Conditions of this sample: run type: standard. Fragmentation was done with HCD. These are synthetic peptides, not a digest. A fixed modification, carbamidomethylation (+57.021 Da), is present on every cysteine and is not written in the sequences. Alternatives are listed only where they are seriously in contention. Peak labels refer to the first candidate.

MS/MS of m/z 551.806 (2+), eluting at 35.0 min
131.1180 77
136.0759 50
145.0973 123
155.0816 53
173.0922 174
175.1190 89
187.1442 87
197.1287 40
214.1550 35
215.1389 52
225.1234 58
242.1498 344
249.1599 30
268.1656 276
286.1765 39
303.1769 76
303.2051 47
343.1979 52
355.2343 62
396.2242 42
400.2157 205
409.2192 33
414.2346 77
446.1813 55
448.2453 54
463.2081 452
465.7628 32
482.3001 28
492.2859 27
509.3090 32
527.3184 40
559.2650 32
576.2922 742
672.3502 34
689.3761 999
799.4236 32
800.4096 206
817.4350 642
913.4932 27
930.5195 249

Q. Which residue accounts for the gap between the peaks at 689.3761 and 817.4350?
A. The distance between the peaks is 128.0589, which fits the residue mass of glutamine (Q), 128.0586.

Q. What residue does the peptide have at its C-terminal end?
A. That is arginine (R).

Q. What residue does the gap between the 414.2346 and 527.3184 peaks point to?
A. Here the gap is 113.0838, a match for leucine or isoleucine (L/I) with its residue mass of 113.0841.

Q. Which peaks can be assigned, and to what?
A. 145.0973 = a2, 155.0816 = b2-H2O, 173.0922 = b2, 175.1190 = y1, 187.1442 = internal TL-CO, 197.1287 = internal TL-H2O, 214.1550 = internal LQ-CO, 215.1389 = internal TL, 242.1498 = internal LQ, 268.1656 = b3-H2O, 286.1765 = b3, 303.1769 = y2, 343.1979 = internal TLQ, 355.2343 = internal LQL, 396.2242 = b4-H2O, 409.2192 = y6^2+, 414.2346 = b4, 446.1813 = y3-NH3, 463.2081 = y3, 465.7628 = y7^2+, 509.3090 = b5-H2O, 527.3184 = b5, 559.2650 = y4-NH3, 576.2922 = y4, 672.3502 = y5-NH3, 689.3761 = y5, 800.4096 = y6-NH3, 817.4350 = y6, 913.4932 = y7-NH3, 930.5195 = y7

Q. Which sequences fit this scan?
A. ATLQLLCQR
Probability: 99%
Competing matches: -

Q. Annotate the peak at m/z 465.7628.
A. m/z 465.7628 is due to y7^2+, that is, the last 7 residues (LQLLCQR), charge 2+.

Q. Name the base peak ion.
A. m/z 689.3761, ion y5, the last 5 residues (LLCQR), charge 1+.

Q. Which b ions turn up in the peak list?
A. b2, b3, b4 and b5.